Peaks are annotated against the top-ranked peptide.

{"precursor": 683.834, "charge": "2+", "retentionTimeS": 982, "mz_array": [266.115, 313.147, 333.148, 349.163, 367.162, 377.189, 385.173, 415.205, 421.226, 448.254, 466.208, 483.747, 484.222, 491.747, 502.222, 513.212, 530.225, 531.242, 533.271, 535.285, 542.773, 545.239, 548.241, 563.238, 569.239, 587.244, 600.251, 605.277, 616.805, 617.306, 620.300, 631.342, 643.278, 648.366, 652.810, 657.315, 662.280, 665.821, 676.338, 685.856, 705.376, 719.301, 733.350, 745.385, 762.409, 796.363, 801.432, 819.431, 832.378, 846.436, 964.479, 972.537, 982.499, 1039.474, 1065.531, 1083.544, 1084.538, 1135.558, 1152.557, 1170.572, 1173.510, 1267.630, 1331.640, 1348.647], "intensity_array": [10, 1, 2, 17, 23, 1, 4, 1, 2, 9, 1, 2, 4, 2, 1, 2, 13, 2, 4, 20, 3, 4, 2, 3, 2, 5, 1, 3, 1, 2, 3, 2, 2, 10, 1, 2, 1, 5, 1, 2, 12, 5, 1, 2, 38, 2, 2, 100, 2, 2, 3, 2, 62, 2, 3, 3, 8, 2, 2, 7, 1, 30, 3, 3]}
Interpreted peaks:
448.254	y4
535.285	y5
648.366	y6
762.409	y8
819.431	y9
982.499	y10
491.747	y10(2+)
1083.544	y11
1170.572	y12
1267.630	y13
385.173	b4
548.241	b5
662.280	b7
719.301	b8
832.378	b9
631.342	y6-NH3
745.385	y8-NH3
801.432	y9-H2O
964.479	y10-H2O
1065.531	y11-H2O
533.271	y11-H2O(2+)
1152.557	y12-H2O
266.115	b3-H2O
367.162	b4-H2O
530.225	b5-H2O
587.244	b6-H2O
Candidate peptides:
  (+27.99)-APSTYGGGLSVSSR 90%
Theoretical neutral mass: 1365.6525 Da
Share of listed intensity explained: 77%
Order taken from the database: V11-R14

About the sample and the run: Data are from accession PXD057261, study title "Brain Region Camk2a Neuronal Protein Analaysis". The sample was obtained from Mus musculus. Brain tissue sonicated in urea/SDS lysis buffer, lipid and nucleic acid removal, pre-clearing, enrichment of azide-labelled proteins on DBCO agarose beads, digestion, desalting; nanoElute C18 25 cm, 32 min gradient, timsTOF Pro DDA-PASEF. The digestion used trypsin. For these measurements the instrument was timsTOF Pro.